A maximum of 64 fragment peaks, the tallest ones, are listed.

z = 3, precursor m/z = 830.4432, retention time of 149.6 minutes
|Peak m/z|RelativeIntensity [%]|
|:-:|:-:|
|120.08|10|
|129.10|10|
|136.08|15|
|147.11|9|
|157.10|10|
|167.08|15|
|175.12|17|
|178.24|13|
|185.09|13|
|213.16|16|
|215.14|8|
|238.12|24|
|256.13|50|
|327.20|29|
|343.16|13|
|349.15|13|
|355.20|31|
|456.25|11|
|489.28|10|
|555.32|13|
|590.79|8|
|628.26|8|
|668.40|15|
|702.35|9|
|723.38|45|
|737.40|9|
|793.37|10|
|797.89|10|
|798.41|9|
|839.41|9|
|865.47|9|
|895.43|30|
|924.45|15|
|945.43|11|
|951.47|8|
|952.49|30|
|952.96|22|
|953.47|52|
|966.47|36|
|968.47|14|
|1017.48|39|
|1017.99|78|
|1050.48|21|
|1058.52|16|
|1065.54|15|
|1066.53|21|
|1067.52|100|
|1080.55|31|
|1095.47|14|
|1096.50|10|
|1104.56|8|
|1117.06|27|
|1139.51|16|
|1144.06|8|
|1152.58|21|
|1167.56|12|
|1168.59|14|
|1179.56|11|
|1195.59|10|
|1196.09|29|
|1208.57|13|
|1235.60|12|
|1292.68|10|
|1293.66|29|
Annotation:
| m/z | ion |
|---|---|
| 120.08 | imm F |
| 175.12 | y1 |
| 213.16 | b2 |
| 456.25 | b5 |
| 489.28 | y4 |
| 555.32 | b6 |
| 668.40 | b7 |
| 737.40 | y6 |
| 865.47 | y7 |
| 952.49 | y8 |
| 1080.55 | y9 |
| 1293.66 | y12 |
Best hit: VLDGAVLVLC(cam)GVGGVQSQTFTVNR (confidence 0.90)
Modifications: carbamidomethylation on C10 | Chemical formula: C108H181N31O34S | Mass error: -1.2 ppm | Share of listed intensity explained: 16% | Backbone bonds with an ion: 11 of 23

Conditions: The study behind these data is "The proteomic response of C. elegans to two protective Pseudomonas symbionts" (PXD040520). The biological source of the sample is Caenorhabditis elegans. Experimental condition: material: whole body; genotype: wild type; treatment: Pseudomonas lurida MYb11; time: 12 h post L4 (young adult); medium: peptone-free medium plates. Digestion enzyme: trypsin. Instrument: Orbitrap Fusion Lumos (fragmentation by HCD).